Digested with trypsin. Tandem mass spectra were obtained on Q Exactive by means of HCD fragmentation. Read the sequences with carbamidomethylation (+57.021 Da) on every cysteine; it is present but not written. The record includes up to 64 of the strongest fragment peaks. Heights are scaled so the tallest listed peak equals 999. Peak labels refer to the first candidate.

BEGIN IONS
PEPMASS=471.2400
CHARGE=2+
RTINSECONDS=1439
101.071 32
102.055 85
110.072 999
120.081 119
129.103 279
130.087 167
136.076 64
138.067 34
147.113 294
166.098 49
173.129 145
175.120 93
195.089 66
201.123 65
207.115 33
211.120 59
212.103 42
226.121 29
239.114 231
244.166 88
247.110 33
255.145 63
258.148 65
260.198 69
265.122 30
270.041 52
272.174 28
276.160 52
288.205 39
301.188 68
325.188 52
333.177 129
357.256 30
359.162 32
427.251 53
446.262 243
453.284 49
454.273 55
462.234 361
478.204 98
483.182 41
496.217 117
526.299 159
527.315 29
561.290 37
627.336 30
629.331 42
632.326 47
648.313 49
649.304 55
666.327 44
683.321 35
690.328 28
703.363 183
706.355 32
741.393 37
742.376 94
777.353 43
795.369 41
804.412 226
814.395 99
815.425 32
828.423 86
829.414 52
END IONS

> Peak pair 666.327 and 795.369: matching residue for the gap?
A difference of 129.042 is observed; it matches glutamate (E), residue mass 129.043.

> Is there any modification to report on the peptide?
The answer is no.

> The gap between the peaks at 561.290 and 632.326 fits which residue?
For a gap of 71.036, the match is alanine (A), with residue mass 71.037.

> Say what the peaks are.
102.055: imm(E)
110.072: imm(H)
129.103: y1-H2O
130.087: y1-NH3
147.113: y1
211.120: a2
239.114: b2
258.148: y2-H2O
333.177: y3
446.262: y4
462.234: p-H2O 2+
478.204: b5-H2O
496.217: b5
561.290: y5
632.326: y6
648.313: b7-H2O
666.327: b7
703.363: y7
777.353: b8-H2O
795.369: b8
804.412: y8

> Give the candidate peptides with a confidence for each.
HTAADLGEK
Match confidence: 0.99

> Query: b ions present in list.
b2, b5, b7 and b8.

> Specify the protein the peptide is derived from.
Solute carrier family 12 member 2 (SLC12A2, F1NR57, Gallus gallus), residues 163 to 171.

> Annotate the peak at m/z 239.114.
At m/z 239.114: b2, corresponding to the first 2 residues (HT), charge 1+.

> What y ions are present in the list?
y1, y3, y4, y5, y6, y7 and y8.